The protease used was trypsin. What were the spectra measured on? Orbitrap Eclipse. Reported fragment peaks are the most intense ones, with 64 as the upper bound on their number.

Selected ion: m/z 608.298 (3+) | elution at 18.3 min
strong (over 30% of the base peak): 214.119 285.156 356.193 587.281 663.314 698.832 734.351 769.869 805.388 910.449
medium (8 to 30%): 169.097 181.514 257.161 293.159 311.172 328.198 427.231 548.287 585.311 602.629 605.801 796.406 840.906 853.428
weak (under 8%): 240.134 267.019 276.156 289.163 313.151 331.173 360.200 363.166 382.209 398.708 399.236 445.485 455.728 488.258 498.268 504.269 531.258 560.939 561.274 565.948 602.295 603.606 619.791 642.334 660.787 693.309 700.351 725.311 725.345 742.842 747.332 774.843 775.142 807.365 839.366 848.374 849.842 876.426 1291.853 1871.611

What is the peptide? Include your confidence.
  AAAAAAADDGKGGPGGPGAAGGR: almost certain, 99%

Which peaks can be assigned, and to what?
214.119 -> b3 | 257.161 -> a4 | 285.156 -> b4 | 289.163 -> y3 | 293.159 -> y7++ | 328.198 -> a5 | 356.193 -> b5 | 360.200 -> y4 | 398.708 -> y10++ | 399.236 -> a6 | 427.231 -> b6 | 455.728 -> y12++ | 488.258 -> y6 | 498.268 -> b7 | 548.287 -> y14++ | 560.939 -> y21+++ | 561.274 -> y21+++ isotope | 585.311 -> y7 | 602.295 -> prec-H2O+++ | 602.629 -> prec-NH3+++ | 605.801 -> y15++ | 619.791 -> b16++ | 642.334 -> y8 | 663.314 -> y16++ | 698.832 -> y17++ | 725.345 -> y18-H2O++ | 734.351 -> y18++ | 769.869 -> y19++ | 796.406 -> y10 | 805.388 -> y20++ | 840.906 -> y21++ | 853.428 -> y11 | 876.426 -> y22++ | 910.449 -> y12